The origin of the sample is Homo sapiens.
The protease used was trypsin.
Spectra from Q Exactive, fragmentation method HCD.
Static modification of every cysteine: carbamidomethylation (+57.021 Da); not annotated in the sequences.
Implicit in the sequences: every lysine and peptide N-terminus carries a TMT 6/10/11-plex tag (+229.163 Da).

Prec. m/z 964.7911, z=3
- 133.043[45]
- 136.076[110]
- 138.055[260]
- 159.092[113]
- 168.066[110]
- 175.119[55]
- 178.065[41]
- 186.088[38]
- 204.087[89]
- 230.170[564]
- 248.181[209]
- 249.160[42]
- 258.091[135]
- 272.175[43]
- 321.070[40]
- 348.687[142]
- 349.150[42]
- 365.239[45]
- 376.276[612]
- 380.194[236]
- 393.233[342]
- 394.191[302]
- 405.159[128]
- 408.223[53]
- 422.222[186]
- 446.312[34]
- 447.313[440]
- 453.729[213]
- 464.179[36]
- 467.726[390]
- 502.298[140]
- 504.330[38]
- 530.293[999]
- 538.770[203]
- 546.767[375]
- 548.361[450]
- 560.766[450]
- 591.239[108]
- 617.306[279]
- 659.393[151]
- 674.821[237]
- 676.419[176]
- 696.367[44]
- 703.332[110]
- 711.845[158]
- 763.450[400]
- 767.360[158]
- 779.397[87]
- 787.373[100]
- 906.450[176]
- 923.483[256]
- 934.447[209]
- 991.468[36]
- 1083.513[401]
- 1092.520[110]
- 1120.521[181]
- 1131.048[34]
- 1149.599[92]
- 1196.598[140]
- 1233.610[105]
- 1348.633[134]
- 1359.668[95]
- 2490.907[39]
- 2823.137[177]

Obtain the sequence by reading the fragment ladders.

The precursor's neutral mass is 2891.351 Da, given m/z 964.7911 and charge 3+.

y-ion ladder, read starting at the C-terminus, from H2O plus a proton (19.018):
y1 376.276: +357.258 = K(+229.16)
y2 447.313: +71.037 = A
y3 548.361: +101.048 = T
y4 676.419: +128.058 = Q
y5 763.450: +87.031 = S
y6 923.483: +160.033 = C(+57.02)
y7 1083.513: +160.030 = C(+57.02)
y8 1196.598: +113.085 = L/I
y9 1359.668: +163.070 = Y
MH+ - last y ion: 1532.69 = an open gap

The b-ion series, read from the N-terminus, with a start of 1.007 (one proton):
b1 393.233: +392.226 = Y with the terminal +229.16
b2 530.293: +137.060 = H
b4 787.373: +257.080 = maybe C(+57.02) + P; order not shown
b5 934.447: +147.074 = F
b6 1120.521: +186.074 = W
b7 1233.610: +113.089 = L/I
b8 1348.633: +115.023 = D

From b 1348.633, y 1359.668 and the neutral mass: 185.07 = maybe A + N, or G + Q; order not shown

These singly charged ions give only part of the sequence: YH(257.080 Da)FWLD(185.07 Da)YLCCSQTAK. Read L as L or I.

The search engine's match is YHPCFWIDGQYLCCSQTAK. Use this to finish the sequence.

The gap of 257.080 is PC(+57.02), calculated 257.083.
The gap of 185.07 is GQ, calculated 185.080.
Its calculated mass is 2891.360 Da, and the precursor gives 2891.351.

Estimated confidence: firm, 99%
Explained peaks:
| m/z | ion |
|---|---|
| 376.276 | y1 |
| 447.313 | y2 |
| 548.361 | y3 |
| 676.419 | y4 |
| 763.450 | y5 |
| 923.483 | y6 |
| 1083.513 | y7 |
| 1196.598 | y8 |
| 1359.668 | y9 |
| 393.233 | b1 |
| 530.293 | b2 |
| 787.373 | b4 |
| 394.191 | b4++ |
| 934.447 | b5 |
| 467.726 | b5++ |
| 1120.521 | b6 |
| 560.766 | b6++ |
| 1233.610 | b7 |
| 617.306 | b7++ |
| 1348.633 | b8 |
| 674.821 | b8++ |
| 703.332 | b9++ |
| 767.360 | b10++ |
| 659.393 | y4-NH3 |
| 906.450 | y6-NH3 |
| 453.729 | y6-NH3++ |
| 365.239 | a1 |
| 502.298 | a2 |
| 186.088 | GQ internal |
| 258.091 | PC internal |
| 321.070 | CC internal |
| 349.150 | GQY internal |
| 405.159 | PCF internal |
| 464.179 | DGQY internal |
| 591.239 | PCFW internal |
| 133.043 | imm(C(cam)) |
| 136.076 | imm(Y) |
| 159.092 | imm(W) |
| 230.170 | intact tag |